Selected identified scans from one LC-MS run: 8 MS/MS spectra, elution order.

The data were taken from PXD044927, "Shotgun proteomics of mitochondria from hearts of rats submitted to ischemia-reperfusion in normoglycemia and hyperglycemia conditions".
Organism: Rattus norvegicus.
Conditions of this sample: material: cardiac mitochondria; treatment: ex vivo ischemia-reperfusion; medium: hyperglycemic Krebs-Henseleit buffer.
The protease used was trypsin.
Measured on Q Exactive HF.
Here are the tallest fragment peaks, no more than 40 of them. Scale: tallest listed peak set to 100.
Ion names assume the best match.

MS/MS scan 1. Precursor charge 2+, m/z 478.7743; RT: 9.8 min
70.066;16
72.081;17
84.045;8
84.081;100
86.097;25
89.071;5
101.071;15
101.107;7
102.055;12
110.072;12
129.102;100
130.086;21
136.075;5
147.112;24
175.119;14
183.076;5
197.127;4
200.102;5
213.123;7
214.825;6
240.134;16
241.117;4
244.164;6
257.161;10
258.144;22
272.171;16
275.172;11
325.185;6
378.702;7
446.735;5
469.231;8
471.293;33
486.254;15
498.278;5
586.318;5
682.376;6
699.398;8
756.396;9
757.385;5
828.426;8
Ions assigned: Imm-P = 70.066, Imm-Q-NH3 = 84.045, Imm-K-NH3 = 84.081, Imm-L/I = 86.097, Imm-Q = 101.071, a1 = 101.107, y1-H2O = 129.102, y1-NH3 = 130.086, y1 = 147.112, y2-H2O = 257.161, y2-NH3 = 258.144, y2 = 275.172, y4-NH3 = 486.254, b6 = 682.376
ID: KLPDLDQK, 0.90
Mods: none
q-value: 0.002

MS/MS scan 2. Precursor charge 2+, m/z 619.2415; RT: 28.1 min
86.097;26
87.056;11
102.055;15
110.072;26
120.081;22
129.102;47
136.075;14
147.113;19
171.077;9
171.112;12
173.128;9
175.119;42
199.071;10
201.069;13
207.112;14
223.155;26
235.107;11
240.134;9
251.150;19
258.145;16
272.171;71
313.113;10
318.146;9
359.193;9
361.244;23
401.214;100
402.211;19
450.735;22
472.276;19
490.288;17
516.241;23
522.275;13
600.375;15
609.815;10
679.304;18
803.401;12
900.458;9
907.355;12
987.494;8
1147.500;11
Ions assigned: Imm-N = 87.056, a1 = 102.055, Imm-Y = 136.075, y1 = 175.119, b2-H2O = 199.071, b3-H2O = 313.113, y3 = 401.214, y4 = 516.241, y5 = 679.304, y6 = 907.355
ID: ESNC(+125.05)YDPER, 0.99
Mods: N-ethylmaleimide on C4
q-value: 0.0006

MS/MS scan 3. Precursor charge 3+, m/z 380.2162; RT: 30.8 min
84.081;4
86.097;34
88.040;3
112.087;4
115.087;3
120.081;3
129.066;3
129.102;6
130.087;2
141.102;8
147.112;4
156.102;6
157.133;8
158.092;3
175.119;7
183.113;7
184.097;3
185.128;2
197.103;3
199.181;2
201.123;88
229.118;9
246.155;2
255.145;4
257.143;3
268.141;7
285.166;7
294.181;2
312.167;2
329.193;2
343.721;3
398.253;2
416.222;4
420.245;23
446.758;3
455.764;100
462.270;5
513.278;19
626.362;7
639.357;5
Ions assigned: Imm-L/I = 86.097, a1 = 88.040, Imm-R-NH3 = 112.087, int. AG = 129.066, int. LA-CO = 157.133, y1-NH3 = 158.092, y1 = 175.119, int. LA = 185.128, a2 = 201.123, b2 = 229.118, y2-NH3 = 255.145, b5++ = 257.143, int. AGR = 285.166, y3-NH3 = 312.167, y3 = 329.193, int. LAGR = 398.253, y4 = 416.222, y8++ = 420.245, y9-H2O++ = 446.758, y9++ = 455.764, b5 = 513.278, b6 = 626.362
ID: DLAGRLPSGPR, 0.99
Mods: none
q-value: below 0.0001

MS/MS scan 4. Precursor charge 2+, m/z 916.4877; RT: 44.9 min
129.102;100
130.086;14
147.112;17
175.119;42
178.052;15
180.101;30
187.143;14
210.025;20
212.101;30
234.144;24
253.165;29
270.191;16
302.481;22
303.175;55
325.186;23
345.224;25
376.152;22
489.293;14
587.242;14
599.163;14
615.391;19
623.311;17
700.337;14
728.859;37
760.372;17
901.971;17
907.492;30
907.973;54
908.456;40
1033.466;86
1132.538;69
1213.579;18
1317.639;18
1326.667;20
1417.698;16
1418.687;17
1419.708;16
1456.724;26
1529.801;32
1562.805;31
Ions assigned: y1 = 175.119, b2-NH3 = 253.165, b2 = 270.191, y2 = 303.175, b4-NH3 = 489.293, precursor-H2O++ = 907.492, precursor-NH3++ = 907.973, y10 = 1213.579, y11 = 1326.667, b13 = 1529.801, y13 = 1562.805
ID: IRHVISYSLSPFEQR, 0.90
Mods: none
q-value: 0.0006
Likely co-fragmented peptide: IM(+15.99)DPNIVGSEHYDVAR (2+), giving y3 = 345.224, b3 = 376.152, y5 = 623.311, y6 = 760.372, y9 = 1033.466, y10 = 1132.538

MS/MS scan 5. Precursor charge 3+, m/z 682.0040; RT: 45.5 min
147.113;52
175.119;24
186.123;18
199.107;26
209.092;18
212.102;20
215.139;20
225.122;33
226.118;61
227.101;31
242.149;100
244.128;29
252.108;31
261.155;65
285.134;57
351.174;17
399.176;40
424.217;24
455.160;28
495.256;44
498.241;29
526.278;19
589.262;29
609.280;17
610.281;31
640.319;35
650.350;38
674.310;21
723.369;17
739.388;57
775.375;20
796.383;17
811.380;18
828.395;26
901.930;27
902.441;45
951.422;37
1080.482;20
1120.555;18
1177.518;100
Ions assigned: y1 = 147.113, int. PE-CO = 199.107, int. PE-H2O = 209.092, b2-NH3 = 225.122, int. PE = 227.101, b2 = 242.149, y2-NH3 = 244.128, int. HN = 252.108, y2 = 261.155, int. FH = 285.134, int. HNV = 351.174, int. FHN = 399.176, y3 = 424.217, int. PEC(+125.05) = 455.160, y4 = 495.256, b4 = 526.278, y9++ = 589.262, y5 = 610.281, b5 = 640.319, y6 = 723.369, b6 = 739.388, b12++ = 775.375, y13++ = 828.395, y14++ = 901.930, y7 = 951.422, y9 = 1177.518
ID: LQFHNVKPEC(+125.05)LDAYNK, 0.99
Mods: N-ethylmaleimide on C10
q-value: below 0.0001

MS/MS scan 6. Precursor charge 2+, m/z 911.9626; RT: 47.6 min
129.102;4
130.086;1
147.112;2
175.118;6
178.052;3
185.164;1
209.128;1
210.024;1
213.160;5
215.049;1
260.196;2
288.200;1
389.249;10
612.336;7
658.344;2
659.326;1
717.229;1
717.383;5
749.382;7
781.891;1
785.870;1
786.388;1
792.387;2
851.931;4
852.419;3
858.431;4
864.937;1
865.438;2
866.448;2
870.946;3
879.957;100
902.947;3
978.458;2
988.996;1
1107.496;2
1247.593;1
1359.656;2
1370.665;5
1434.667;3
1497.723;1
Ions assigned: y1 = 175.118, y2 = 288.200, y3 = 389.249, y14++ = 781.891, y8 = 792.387, precursor-CH4SO++ = 879.957, precursor-H2O++ = 902.947, y9 = 978.458, y10 = 1107.496, y12-NH3 = 1359.656, b13-CH4SO = 1370.665, b13 = 1434.667
ID: IM(+15.99)SVIREWGSGSDTLR, 0.90
Mods: oxidation on M2
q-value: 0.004

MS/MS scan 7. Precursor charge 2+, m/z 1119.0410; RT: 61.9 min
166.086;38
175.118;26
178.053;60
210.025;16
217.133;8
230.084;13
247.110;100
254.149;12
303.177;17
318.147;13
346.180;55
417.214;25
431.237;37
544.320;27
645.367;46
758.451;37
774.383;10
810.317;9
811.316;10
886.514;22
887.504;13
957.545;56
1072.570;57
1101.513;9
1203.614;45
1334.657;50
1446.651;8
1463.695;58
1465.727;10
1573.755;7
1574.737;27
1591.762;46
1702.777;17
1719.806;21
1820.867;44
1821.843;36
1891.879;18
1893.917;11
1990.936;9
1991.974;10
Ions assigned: y1 = 175.118, b2 = 247.110, y2 = 303.177, int. M(+15.99)VA = 318.147, b3 = 346.180, b4 = 417.214, y3 = 431.237, y4 = 544.320, y5 = 645.367, y6 = 758.451, b7 = 774.383, y7 = 886.514, y8 = 957.545, y9 = 1072.570, y10 = 1203.614, y11 = 1334.657, y12-NH3 = 1446.651, y12 = 1463.695, y13-H2O = 1573.755, y13-NH3 = 1574.737, y13 = 1591.762, y14-NH3 = 1702.777, y14 = 1719.806, y15 = 1820.867, y16 = 1891.879, y17 = 1990.936
ID: VM(+15.99)VATQQEMMDAQLTLQQR, 0.99
Mods: oxidation on M2
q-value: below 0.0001

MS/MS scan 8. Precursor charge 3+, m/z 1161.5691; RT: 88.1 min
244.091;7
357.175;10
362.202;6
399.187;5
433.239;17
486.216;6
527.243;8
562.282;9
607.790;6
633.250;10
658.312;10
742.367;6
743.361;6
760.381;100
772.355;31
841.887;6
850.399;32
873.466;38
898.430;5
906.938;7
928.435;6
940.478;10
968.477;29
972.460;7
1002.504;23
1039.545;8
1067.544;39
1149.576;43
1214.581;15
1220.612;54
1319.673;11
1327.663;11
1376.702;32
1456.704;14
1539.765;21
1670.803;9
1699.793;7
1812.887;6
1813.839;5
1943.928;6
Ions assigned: int. EN = 244.091, int. LEN = 357.175, y3 = 362.202, int. PTEA = 399.187, y4 = 433.239, int. LENE = 486.216, int. PTEAQ = 527.243, y5 = 562.282, b11++ = 607.790, b6 = 658.312, y7-H2O = 742.367, y7-NH3 = 743.361, y7 = 760.381, b7 = 772.355, b15-NH3++ = 841.887, b15++ = 850.399, y8 = 873.466, b16-NH3++ = 898.430, b16++ = 906.938, a9 = 940.478, b9 = 968.477, b17++ = 972.460, y9 = 1002.504, a10 = 1039.545, b10 = 1067.544, y10 = 1149.576, b11 = 1214.581, y11 = 1220.612, y12 = 1319.673, b12 = 1327.663, y13 = 1376.702, b13 = 1456.704, y14 = 1539.765, y15 = 1670.803, b15 = 1699.793, b16 = 1812.887, b17 = 1943.928
ID: SAIRDDNPVVM(+15.99)LENELMYGVAFELPTEAQSK, 0.99
Mods: oxidation on M11
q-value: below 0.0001